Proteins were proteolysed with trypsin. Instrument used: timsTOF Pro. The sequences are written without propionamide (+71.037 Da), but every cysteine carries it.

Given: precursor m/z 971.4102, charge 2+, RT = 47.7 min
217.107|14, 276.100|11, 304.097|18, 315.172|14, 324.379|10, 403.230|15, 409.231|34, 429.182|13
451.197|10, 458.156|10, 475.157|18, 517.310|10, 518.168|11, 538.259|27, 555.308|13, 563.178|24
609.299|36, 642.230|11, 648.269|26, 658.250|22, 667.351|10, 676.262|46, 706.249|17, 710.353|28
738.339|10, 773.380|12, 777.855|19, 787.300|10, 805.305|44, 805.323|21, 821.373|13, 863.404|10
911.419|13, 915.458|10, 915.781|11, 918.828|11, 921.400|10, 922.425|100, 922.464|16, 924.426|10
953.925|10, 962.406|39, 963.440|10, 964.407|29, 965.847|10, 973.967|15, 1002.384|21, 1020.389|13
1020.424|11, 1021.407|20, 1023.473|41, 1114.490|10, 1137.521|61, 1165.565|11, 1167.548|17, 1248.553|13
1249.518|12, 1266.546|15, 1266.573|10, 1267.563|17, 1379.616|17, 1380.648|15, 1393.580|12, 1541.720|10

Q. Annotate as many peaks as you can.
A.
| m/z | ion |
|---|---|
| 538.259 | y4 |
| 563.178 | b5 |
| 609.299 | y5 |
| 648.269 | a6 |
| 658.250 | b6-H2O |
| 676.262 | b6 |
| 710.353 | y6 |
| 787.300 | b7-H2O |
| 805.305 | b7 |
| 922.425 | y8 |
| 962.406 | precursor-H2O(2+) |
| 1002.384 | b9-H2O |
| 1020.389 | b9 |
| 1023.473 | y9 |
| 1137.521 | y10 |
| 1248.553 | y11-H2O |
| 1249.518 | y11-NH3 |
| 1266.573 | y11 |

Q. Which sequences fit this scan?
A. TDDGCLENTPDTAEFSR
P(correct): 99%

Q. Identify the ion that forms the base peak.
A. m/z 922.425 is due to y8, that is, the last 8 residues (PDTAEFSR), charge 1+.

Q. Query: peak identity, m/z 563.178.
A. m/z 563.178 is assigned as b5, that is, the first 5 residues (TDDGC), charge 1+.

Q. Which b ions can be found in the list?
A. b5, b6, b7 and b9.